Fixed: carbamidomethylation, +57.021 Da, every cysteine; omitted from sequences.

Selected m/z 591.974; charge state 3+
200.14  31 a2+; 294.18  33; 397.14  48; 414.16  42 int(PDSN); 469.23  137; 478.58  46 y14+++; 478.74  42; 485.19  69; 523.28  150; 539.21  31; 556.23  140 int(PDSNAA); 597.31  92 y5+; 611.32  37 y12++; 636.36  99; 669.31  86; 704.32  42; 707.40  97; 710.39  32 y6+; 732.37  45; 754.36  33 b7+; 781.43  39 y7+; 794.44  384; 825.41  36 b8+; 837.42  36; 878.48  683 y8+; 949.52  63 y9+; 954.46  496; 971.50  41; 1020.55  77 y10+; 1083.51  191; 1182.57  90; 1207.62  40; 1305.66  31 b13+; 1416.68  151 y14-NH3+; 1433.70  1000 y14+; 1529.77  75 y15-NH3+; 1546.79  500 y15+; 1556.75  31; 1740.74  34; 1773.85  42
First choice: NILPDSNAAPALQGHQK (prob. 99%)
PTMs: none
Chemical formula: C76H124N24O25
Explained intensity: 58%
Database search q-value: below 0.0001
Protein match: RPEL repeat protein (PDIGIT_LOCUS8817, A0A9W4UJB1)
Location: 230-246
Protein's organism: Periconia digitata
Precursor neutral mass: 1772.900 Da

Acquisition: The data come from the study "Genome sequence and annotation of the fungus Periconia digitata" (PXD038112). Species: Periconia digitata. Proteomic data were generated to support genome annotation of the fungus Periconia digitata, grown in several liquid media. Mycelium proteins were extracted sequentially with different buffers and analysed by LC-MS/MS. Recorded for this sample: strain: Y3 (CNCM I-4278); material: mycelium. The digestion used trypsin. Run on timsTOF Pro.